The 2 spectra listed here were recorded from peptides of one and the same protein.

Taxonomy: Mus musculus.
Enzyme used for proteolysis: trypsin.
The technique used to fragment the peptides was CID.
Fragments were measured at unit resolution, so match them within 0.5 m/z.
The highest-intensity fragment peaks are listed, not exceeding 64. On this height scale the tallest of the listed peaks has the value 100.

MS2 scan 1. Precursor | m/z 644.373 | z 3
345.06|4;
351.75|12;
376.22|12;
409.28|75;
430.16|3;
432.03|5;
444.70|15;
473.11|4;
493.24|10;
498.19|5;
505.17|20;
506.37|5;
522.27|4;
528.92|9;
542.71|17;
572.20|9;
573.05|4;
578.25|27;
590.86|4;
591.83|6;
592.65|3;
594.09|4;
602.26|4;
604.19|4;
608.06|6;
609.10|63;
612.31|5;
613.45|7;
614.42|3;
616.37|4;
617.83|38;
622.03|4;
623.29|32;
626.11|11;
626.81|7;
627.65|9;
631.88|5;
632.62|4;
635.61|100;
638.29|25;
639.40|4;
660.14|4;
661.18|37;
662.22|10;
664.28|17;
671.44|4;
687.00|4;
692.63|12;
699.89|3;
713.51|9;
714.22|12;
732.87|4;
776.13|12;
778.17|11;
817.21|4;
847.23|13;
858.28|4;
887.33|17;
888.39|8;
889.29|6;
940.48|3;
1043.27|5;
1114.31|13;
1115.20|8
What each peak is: 376.22 is y1 +K(tmt), 505.17 is y2 +E, 604.19 is y3 +V, 661.18 is y4 +G, 776.13 is y5 +D, 847.23 is y6 +A, 1043.27 is y8 +PV, 522.27 is y8(2+), 1114.31 is y9 +A, 351.75 is b2(2+) +(tmt)-K(tmt)D, 817.21 is b3 +D, 409.28 is b3(2+), 444.70 is b4(2+) +A, 493.24 is b5(2+) +P, 542.71 is b6(2+) +V, 578.25 is b7(2+) +A, 635.61 is b8(2+) +D, 714.22 is b10(2+) +GV, 778.17 is b11(2+) +E, 638.29 is precursor-H2O(3+), 662.22 is y4 iso1, 1115.20 is y9 iso1
Suggested sequence: (tmt)-K(tmt)DDAPVADGVEK(tmt)
Estimated probability: 0.99
Next best: n/a

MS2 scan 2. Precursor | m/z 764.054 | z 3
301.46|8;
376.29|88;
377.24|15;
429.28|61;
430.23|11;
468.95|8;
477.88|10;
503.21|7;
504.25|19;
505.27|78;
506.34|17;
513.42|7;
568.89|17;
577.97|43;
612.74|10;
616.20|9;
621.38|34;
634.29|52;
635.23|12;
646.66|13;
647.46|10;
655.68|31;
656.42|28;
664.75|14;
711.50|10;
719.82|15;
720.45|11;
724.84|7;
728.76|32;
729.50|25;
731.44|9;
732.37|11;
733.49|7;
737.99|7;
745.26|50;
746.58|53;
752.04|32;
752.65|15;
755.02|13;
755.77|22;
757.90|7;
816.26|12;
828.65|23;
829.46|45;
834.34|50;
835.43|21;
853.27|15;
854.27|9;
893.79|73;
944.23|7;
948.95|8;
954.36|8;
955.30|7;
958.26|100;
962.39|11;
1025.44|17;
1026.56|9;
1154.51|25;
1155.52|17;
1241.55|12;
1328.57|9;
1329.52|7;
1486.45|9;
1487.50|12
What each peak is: 376.29 is y1 +K(tmt), 505.27 is y2 +E, 634.29 is y3 +E, 834.34 is y5 +AE, 962.39 is y6 +Q, 429.28 is b2 +(tmt)-AQ, 853.27 is b6, 954.36 is b7 +T, 477.88 is b7(2+), 1025.44 is b8 +A, 513.42 is b8(2+), 1154.51 is b9 +E, 577.97 is b9(2+), 1241.55 is b10 +S, 621.38 is b10(2+), 1328.57 is b11 +S, 664.75 is b11(2+), 728.76 is b12(2+) +Q, 893.79 is b15(2+) +AEE, 958.26 is b16(2+) +E, 616.20 is y3-H2O, 504.25 is b8-H2O(2+), 655.68 is b11-H2O(2+), 948.95 is b16-H2O(2+), 568.89 is y8(2+) or b9-H2O(2+), 719.82 is y11(2+) or b12-H2O(2+), 757.90 is precursor-H2O(3+), 377.24 is y1 iso1, 430.23 is b2 iso1, 506.34 is y2 iso1, 635.23 is y3 iso1, 854.27 is b6 iso1, 1026.56 is b8 iso1, 1155.52 is b9 iso1, 1329.52 is b11 iso1
Suggested sequence: (tmt)-AQPPTETAESSQAEEEK(tmt)
Estimated probability: 0.99
Next best: n/a

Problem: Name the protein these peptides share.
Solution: Neuromodulin (Gap43, P06837).

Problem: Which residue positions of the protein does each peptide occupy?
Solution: KDDAPVADGVEK (69-80), AQPPTETAESSQAEEEK (183-199).

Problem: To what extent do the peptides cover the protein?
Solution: The coverage comes to 29 of 227 residues, or 13%.